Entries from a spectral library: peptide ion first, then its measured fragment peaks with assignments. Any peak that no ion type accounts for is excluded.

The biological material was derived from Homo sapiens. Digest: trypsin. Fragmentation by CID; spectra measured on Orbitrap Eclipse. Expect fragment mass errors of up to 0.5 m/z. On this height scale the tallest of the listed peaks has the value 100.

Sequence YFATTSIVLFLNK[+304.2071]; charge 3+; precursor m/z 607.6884
565.3 (100%) y2
451.3 (54%) y1
572.3 (40%) b10++
629.0 (38%) b11++
756.1 (30%) y11++
996.5 (25%) b9
519.4 (24%) y6++
1143.6 (23%) b10
678.4 (20%) y3
498.9 (18%) b9++
413.4 (17%) y4++
469.9 (15%) y5++
566.3 (15%) y2 M+1
283.2 (14%) y2++ or a2
883.5 (12%) b8
686.3 (12%) b12++
784.4 (11%) b7
1144.6 (11%) b10 M+1
311.1 (11%) b2
825.4 (9%) y4
997.5 (9%) b9 M+1
978.5 (9%) b9-H2O
563.4 (9%) b10-H2O++
1125.5 (9%) b10-H2O
452.3 (8%) y1 M+1
720.5 (8%) y10++
865.4 (7%) b8-H2O
584.3 (7%) b5
766.4 (7%) b7-H2O
679.5 (6%) y3 M+1
How sure: 0.99

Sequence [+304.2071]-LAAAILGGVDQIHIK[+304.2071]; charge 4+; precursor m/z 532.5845
636.1 (100%) y9++
607.5 (28%) y8++
429.3 (27%) b6++
458.0 (19%) b7++
372.8 (16%) b5++
744.5 (15%) b5
692.6 (14%) y10++
462.2 (12%) y10+++
631.5 (9%) b4
486.5 (5%) b8++
745.5 (5%) b5 M+1
579.0 (5%) y7++
451.4 (4%) y1
499.8 (3%) y11+++
408.0 (2%) y4++
632.5 (2%) b4 M+1
How sure: 0.99